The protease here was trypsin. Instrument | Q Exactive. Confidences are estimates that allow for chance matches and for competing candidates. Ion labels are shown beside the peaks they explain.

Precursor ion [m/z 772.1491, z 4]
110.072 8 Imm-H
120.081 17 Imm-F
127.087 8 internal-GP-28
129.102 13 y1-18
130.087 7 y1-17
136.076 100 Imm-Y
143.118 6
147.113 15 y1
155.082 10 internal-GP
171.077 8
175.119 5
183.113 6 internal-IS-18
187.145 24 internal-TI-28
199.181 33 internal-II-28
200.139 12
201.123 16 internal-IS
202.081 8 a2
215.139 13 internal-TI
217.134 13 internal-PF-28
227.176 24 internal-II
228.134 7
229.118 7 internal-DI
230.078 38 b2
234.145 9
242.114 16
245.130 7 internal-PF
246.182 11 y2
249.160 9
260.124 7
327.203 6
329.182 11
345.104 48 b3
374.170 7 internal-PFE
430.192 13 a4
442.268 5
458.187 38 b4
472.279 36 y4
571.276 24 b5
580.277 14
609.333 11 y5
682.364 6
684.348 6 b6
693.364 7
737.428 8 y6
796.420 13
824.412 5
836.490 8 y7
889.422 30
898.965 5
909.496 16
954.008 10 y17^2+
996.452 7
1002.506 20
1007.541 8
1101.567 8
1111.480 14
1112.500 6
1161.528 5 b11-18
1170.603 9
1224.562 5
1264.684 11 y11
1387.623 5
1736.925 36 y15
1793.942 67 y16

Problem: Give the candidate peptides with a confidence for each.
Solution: NDDIIISSGYTIGPFEVEDALVKHPEVK
Confidence: secure